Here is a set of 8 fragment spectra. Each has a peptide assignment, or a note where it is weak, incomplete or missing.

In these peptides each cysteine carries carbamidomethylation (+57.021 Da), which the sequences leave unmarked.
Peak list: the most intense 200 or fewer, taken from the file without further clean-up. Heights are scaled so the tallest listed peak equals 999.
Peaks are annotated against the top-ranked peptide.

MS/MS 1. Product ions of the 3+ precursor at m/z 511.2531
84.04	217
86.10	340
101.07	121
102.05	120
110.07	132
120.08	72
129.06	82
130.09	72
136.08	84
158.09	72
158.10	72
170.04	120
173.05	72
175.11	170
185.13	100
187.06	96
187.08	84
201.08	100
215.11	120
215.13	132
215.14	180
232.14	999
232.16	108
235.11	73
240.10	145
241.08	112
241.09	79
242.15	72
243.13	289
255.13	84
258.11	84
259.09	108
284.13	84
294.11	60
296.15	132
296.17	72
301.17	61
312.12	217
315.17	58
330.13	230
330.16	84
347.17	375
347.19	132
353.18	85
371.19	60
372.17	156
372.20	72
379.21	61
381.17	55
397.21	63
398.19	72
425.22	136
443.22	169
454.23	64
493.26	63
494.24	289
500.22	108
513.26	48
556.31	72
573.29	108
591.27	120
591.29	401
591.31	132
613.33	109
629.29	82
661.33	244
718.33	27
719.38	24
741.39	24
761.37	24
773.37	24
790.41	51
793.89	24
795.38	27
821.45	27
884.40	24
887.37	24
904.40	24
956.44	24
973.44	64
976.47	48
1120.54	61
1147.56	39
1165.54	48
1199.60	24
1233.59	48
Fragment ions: 232.14 [y2] | 591.29 [y5] | 347.17 [y3] | 86.10 [imm. L/I] | 243.13 [b2] | 494.24 [y4] | 330.13 [int. EEA] | 312.12 [int. EEA-18] | 215.14 [a2] | 443.22 [b4] | 372.17 [b3] | 296.15 [y5(2+)] | 215.11 [y2-17] | 613.33 [b6] | 556.31 [b5] | 371.19 [int. EALG] | 976.47 [y9] | 773.37 [y7-17]
Candidate: IEEALGEQAPFN(deam)GR
ID confidence: near certain, 99%
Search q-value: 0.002
From protein: Enolase (eno, A6TD53)
Protein's organism: Klebsiella pneumoniae
Residues whose order the peaks leave open: I1-E2, E7-A9, G13-R14

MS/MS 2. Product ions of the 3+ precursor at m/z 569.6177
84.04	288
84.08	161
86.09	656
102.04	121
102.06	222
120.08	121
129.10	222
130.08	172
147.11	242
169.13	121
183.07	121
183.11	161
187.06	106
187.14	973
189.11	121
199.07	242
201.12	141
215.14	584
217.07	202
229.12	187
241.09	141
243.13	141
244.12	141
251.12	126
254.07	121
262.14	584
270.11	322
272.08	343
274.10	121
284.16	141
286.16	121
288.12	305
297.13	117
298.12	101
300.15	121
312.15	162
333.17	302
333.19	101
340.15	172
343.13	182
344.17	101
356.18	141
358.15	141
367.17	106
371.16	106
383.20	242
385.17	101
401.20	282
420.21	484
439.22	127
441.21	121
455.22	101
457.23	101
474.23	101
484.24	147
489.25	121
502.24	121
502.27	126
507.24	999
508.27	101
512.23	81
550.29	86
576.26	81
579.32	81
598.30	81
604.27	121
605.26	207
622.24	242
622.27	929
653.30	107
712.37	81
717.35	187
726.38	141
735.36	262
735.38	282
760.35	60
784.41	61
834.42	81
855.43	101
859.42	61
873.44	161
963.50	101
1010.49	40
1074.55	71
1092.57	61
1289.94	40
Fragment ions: 507.24 [y5] | 187.14 [a2] | 622.27 [y6] | 215.14 [b2] | 262.14 [y2] | 420.21 [y4] | 401.20 [b4] | 735.36 [y7] | 383.20 [b4-18] | 102.06 [imm. E] | 717.35 [y7-18] | 84.08 [imm. K-17] | 484.24 [b5-18] | 726.38 [b7-18] | 502.24 [b5] | 604.27 [y6-18] | 457.23 [int. EVLN(deam)] | 834.42 [y8]
Candidate: TLADTLEEVLN(deam)SSADK
ID confidence: near certain, 99%
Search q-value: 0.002
Residues whose order the peaks leave open: T1-L2, A3-D4, L6-E8, S13-A14, D15-K16

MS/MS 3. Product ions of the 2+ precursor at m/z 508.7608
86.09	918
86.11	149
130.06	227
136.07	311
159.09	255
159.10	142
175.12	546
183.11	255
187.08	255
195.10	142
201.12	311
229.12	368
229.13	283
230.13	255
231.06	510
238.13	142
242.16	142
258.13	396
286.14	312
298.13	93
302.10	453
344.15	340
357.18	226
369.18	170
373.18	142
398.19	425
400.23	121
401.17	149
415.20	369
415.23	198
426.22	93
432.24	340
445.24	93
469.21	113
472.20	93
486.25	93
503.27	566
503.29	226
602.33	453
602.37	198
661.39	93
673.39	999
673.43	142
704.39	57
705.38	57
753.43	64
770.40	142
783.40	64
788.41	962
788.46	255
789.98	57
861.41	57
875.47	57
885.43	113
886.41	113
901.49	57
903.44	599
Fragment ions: 673.39 [y6] | 788.41 [y7] | 86.09 [imm. L/I] | 903.44 [y8] | 503.27 [y4] | 175.12 [y1] | 302.10 [int. DDA] | 602.33 [y5] | 415.20 [y3-17] | 229.12 [b2] | 344.15 [b3] | 432.24 [y3] | 286.14 [int. DAV] | 229.13 [y2-17] | 401.17 [int. DDAV] | 770.40 [y7-18] | 885.43 [y8-18] | 886.41 [y8-17] | 486.25 [y4-17]
Candidate: IDDAVAWAR
ID confidence: near certain, 99%
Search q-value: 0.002
Residues whose order the peaks leave open: W7-A8

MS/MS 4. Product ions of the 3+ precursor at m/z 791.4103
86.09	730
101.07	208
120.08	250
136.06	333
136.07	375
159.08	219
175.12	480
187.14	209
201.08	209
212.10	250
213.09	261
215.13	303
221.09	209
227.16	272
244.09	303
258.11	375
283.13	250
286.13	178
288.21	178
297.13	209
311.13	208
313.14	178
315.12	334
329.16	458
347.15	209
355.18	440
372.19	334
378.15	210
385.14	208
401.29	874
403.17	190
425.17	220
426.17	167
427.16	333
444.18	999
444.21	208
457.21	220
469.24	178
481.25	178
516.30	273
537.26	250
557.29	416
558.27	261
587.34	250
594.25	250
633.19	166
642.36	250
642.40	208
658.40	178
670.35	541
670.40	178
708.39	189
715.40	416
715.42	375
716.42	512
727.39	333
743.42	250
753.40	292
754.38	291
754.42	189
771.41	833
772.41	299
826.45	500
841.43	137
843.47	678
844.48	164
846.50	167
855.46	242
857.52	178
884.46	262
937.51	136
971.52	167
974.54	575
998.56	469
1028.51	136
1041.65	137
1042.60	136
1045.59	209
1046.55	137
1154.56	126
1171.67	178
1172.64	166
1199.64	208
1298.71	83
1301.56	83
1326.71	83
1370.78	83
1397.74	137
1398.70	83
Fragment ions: 444.18 [b4] | 401.29 [y3] | 771.41 [b7] | 843.47 [y8] | 670.35 [b6] | 826.45 [y8-17] | 175.12 [y1] | 329.16 [b3] | 715.40 [y7] | 258.11 [int. AAD] | 427.16 [b4-17] | 772.41 [b7 M+1] | 753.40 [b7-18] | 754.38 [b7-17] | 642.36 [a6] | 743.42 [a7] | 288.21 [y2] | 658.40 [y6] | 844.48 [y8 M+1] | 1028.51 [y10-17] | 1398.70 [b13]
Candidate: RGDDLITLN(deam)AEQAMQGAADILR
ID confidence: toss-up, 50%
Alternatives: RGDDLITLNAEQAMQGAADILR with an M+1 precursor [long shot, 20%]; RGDDLITLNAEQ(deam)AMQGAADILR [long shot, 20%]
A deamidated peptide is hard to tell from a heavier isotope of the unmodified one.

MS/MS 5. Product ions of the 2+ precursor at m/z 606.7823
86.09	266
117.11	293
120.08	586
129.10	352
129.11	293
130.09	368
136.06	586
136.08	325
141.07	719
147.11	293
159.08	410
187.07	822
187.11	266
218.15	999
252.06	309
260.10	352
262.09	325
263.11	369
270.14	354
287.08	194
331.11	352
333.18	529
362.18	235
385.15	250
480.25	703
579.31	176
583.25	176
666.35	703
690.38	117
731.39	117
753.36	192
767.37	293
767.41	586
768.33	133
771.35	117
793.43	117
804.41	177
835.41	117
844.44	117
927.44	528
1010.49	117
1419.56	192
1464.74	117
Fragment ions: 218.15 [y2] | 187.07 [b2] | 480.25 [y4] | 666.35 [y6] | 120.08 [imm. F] | 333.18 [y3] | 927.44 [y8] | 159.08 [a2] | 130.09 [y1-17] | 147.11 [y1] | 579.31 [y5]
Candidate: GEVCTSVFDAK
ID confidence: near certain, 99%
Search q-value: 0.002
Residues whose order the peaks leave open: G1-E2, C4-T5

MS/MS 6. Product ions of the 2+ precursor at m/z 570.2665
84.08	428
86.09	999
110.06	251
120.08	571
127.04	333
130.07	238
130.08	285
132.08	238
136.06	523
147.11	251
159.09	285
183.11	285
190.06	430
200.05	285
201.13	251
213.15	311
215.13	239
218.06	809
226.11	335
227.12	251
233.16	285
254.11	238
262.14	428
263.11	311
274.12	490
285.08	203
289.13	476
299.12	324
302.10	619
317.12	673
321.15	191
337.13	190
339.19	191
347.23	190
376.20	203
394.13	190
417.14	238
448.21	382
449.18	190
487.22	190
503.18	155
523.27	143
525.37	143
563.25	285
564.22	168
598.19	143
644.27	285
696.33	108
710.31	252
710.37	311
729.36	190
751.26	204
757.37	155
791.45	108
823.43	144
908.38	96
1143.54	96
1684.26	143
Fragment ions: 86.09 [imm. L/I] | 218.06 [b2] | 317.12 [b3] | 120.08 [imm. F] | 289.13 [a3] | 190.06 [a2] | 84.08 [imm. K-17] | 262.14 [y2] | 448.21 [y3] | 130.08 [y1-17] | 159.09 [imm. W] | 200.05 [b2-18] | 710.31 [y5] | 147.11 [y1] | 449.18 [int. FDW]
Candidate: CGVIFDWDK
ID confidence: near certain, 99%
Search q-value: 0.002
Residues whose order the peaks leave open: C1-G2, F5-D6

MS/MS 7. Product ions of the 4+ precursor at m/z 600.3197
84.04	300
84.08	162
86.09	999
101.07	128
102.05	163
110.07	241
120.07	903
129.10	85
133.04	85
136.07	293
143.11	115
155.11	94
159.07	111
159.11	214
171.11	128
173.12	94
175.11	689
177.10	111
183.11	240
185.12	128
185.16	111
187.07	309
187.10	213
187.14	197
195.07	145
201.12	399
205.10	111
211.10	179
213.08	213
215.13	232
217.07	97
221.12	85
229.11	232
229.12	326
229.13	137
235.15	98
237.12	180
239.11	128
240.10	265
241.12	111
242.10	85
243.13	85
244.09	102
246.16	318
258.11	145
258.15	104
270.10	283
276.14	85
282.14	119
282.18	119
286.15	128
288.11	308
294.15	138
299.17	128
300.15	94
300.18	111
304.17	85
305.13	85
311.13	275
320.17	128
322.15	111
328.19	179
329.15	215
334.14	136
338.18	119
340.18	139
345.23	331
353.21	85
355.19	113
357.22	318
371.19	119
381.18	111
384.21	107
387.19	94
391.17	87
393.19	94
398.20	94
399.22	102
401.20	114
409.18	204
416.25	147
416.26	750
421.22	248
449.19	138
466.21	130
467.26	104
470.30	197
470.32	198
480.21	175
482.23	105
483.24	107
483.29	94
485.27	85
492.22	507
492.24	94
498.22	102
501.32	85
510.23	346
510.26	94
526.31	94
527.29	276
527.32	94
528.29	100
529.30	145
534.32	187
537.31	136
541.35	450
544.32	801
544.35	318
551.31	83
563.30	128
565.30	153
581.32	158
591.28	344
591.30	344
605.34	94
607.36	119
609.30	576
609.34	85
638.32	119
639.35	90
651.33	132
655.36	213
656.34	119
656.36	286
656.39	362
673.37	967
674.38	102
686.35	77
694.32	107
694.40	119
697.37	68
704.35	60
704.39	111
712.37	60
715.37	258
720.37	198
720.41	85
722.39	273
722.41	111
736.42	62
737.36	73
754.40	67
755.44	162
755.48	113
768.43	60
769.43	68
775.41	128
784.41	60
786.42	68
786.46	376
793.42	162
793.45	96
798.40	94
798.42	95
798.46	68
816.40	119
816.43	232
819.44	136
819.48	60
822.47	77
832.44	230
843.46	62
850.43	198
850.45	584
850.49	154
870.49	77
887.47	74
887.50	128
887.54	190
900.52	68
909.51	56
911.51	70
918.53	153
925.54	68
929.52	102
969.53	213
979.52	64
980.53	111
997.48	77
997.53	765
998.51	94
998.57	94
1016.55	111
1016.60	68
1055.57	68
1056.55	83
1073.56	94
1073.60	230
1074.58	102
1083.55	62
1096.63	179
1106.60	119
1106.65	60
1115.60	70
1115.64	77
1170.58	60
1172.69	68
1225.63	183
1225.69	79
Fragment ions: 673.37 [y6] | 544.32 [y5] | 997.53 [b10] | 416.26 [y4] | 850.45 [b9] | 609.30 [b6] | 492.22 [b5-18] | 786.46 [y7] | 510.23 [b5] | 591.28 [b6-18] | 345.23 [y3] | 246.16 [y2] | 656.36 [y6-18 M+1] | 527.29 [y5-17] | 722.39 [b7] | 832.44 [b9-18] | 329.15 [int. EQA] | 655.36 [y6-18] | 969.53 [a10] | 409.18 [b4] | 1225.63 [b12] | 328.19 [y3-17] | 793.42 [b8] | 229.13 [y2-17] | 651.33 [y12(2+)] | 775.41 [b8-18] | 887.50 [y8] | 371.19 [int. LEQ] | 656.34 [y6-17] | 205.10 [b4(2+)] | 704.39 [b7-18] | 1016.55 [y9] | 528.29 [y10-18(2+)] | 387.19 [int. VGET] | 1073.56 [y10] | 391.17 [b4-18] | 304.17 [int. GFV] | 1056.55 [y10-17] | 870.49 [y8-17] | 1055.57 [y10-18] | 769.43 [y7-17] | 979.52 [b10-18] | 768.43 [y7-18]
Candidate: N(deam)GVHTVLAGFVEVGETLEQAVAR with an M+1 precursor
ID confidence: very likely, 90%
From protein: NAD-capped RNA hydrolase NudC (nudC, A6TGQ3)
Protein's organism: Klebsiella pneumoniae
Residues whose order the peaks leave open: N1-H4, A22-R23

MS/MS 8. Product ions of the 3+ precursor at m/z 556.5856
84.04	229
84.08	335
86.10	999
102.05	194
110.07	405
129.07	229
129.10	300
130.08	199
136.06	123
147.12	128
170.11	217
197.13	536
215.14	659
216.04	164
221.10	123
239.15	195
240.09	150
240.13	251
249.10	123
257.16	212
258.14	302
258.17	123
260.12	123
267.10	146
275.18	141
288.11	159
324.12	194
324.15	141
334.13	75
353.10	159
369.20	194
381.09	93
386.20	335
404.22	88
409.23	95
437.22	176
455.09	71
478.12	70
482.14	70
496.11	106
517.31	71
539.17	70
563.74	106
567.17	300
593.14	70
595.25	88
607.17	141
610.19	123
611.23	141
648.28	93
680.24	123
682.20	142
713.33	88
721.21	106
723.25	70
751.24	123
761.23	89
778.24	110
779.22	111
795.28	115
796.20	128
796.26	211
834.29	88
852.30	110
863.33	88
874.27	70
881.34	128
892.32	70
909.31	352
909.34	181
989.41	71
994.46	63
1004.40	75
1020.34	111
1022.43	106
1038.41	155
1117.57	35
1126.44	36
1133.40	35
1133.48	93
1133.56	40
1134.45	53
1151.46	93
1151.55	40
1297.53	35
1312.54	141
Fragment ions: 86.10 [imm. L/I] | 386.20 [y3-18] | 258.14 [y2-17] | 567.17 [int. GEHY(ph)] | 130.08 [y1-17] | 102.05 [a1] | 216.04 [imm. Y(ph)] | 275.18 [y2] | 1312.54 [y10] | 147.12 [y1] | 563.74 [y8(2+)] | 1151.46 [b9] | 404.22 [y3] | 713.33 [y11(2+)] | 517.31 [y4] | 989.41 [y7] | 1134.45 [b9-17]
Candidate: EILGEHY(ph)DNIEQK
ID confidence: very likely, 90%
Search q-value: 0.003
Residues whose order the peaks leave open: E1-I2, G4-E5, Y7-N9

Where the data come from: In terms of species, the sample is from Klebsiella pneumoniae. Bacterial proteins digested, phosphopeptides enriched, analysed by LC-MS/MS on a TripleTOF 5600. Protein digestion was performed with trypsin. The measurements were made on TripleTOF 5600.